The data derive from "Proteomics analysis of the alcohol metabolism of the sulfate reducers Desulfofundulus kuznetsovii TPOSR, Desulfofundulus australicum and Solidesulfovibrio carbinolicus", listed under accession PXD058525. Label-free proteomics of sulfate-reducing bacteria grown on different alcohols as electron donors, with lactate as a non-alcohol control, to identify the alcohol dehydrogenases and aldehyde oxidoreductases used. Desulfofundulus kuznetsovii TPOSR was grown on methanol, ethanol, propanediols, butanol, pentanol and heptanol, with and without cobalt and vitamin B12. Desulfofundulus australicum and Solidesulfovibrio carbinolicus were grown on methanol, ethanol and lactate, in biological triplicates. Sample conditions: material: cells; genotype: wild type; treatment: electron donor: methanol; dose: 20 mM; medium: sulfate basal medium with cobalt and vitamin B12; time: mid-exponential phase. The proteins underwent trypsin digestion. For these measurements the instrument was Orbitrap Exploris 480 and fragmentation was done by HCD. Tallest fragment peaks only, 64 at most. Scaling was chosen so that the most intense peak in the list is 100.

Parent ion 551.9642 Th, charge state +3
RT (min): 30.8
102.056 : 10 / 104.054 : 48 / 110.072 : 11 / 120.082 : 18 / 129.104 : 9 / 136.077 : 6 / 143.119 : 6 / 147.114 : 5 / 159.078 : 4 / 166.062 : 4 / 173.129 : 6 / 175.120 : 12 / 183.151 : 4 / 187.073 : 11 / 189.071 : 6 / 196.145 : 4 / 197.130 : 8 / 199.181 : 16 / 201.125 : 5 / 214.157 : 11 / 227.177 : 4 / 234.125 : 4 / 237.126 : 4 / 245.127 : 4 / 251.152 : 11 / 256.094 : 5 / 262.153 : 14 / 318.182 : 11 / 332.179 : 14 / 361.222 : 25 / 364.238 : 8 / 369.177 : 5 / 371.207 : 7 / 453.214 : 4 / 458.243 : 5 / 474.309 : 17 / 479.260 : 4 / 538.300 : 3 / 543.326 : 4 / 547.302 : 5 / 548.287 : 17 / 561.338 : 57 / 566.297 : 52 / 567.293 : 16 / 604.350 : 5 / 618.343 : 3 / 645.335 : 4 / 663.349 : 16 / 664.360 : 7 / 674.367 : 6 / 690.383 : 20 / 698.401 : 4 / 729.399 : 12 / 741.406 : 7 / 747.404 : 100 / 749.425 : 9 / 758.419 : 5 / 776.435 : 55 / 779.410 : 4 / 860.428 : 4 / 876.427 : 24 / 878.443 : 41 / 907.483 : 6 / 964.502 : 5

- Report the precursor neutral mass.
  Subtract 1.00728 from the m/z and multiply the result by 3: 1652.871 Da.

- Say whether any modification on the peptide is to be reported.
  No modification to report.

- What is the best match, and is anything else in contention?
  LHIDSPLMGESLVSR
Confidence in the match: firm, 99%

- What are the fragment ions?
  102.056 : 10 E immonium / 104.054 : 48 M immonium / 110.072 : 11 H immonium / 120.082 : 18 unknown / 129.104 : 9 unknown / 136.077 : 6 unknown / 143.119 : 6 unknown / 147.114 : 5 unknown / 159.078 : 4 int GE-CO / 166.062 : 4 unknown / 173.129 : 6 int SL-CO / 175.120 : 12 y1 / 183.151 : 4 unknown / 187.073 : 11 int GE / 189.071 : 6 int MG / 196.145 : 4 unknown / 197.130 : 8 unknown / 199.181 : 16 unknown / 201.125 : 5 int SL / 214.157 : 11 unknown / 227.177 : 4 unknown / 234.125 : 4 unknown / 237.126 : 4 unknown / 245.127 : 4 y2-NH3 / 251.152 : 11 b2 / 256.094 : 5 unknown / 262.153 : 14 y2 / 318.182 : 11 unknown / 332.179 : 14 b6 2+ / 361.222 : 25 y3 / 364.238 : 8 b3 / 369.177 : 5 unknown / 371.207 : 7 unknown / 453.214 : 4 int HIDS / 458.243 : 5 unknown / 474.309 : 17 y4 / 479.260 : 4 b4 / 538.300 : 3 a5 / 543.326 : 4 y5-H2O / 547.302 : 5 unknown / 548.287 : 17 b5-H2O / 561.338 : 57 y5 / 566.297 : 52 b5 / 567.293 : 16 unknown / 604.350 : 5 unknown / 618.343 : 3 unknown / 645.335 : 4 b6-H2O / 663.349 : 16 b6 / 664.360 : 7 unknown / 674.367 : 6 unknown / 690.383 : 20 y6 / 698.401 : 4 unknown / 729.399 : 12 y7-H2O / 741.406 : 7 unknown / 747.404 : 100 y7 / 749.425 : 9 unknown / 758.419 : 5 b7-H2O / 776.435 : 55 b7 / 779.410 : 4 unknown / 860.428 : 4 y8-H2O / 876.427 : 24 unknown / 878.443 : 41 y8 / 907.483 : 6 b8 / 964.502 : 5 b9

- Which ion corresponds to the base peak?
  m/z 747.404 = y7; the last 7 residues (GESLVSR), charge 1+.